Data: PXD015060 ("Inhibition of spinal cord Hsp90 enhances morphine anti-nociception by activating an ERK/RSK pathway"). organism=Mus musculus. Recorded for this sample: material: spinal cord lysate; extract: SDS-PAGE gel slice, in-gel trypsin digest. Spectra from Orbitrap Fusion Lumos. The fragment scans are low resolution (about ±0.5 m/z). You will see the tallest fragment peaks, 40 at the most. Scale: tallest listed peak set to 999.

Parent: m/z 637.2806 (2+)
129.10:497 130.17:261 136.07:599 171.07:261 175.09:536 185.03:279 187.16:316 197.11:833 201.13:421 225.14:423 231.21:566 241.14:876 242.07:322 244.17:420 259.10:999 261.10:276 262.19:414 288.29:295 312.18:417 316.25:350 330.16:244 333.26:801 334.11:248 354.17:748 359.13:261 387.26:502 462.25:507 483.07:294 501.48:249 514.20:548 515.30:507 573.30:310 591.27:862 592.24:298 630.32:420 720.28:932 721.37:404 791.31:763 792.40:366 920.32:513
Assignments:
175.09,y1
197.11,a2
225.14,b2
262.19,y2
333.26,y3
354.17,b3
462.25,y4
483.07,b4
591.27,y5
592.24,y5 iso1
720.28,y6
721.37,y6 iso1
791.31,y7
792.40,y7 iso1
920.32,y8
Interpretation: (-nh3)-QLEEAEEEASR, very strong, 99%
Formula: C51H80N14O24; Mass error: -0.3 ppm; Intensity explained: 45%; Cleavages seen: 9 of 10; Protein's organism: Mus musculus; Measured neutral mass: 1272.547 Da; Order not shown by the fragments: Q1-L2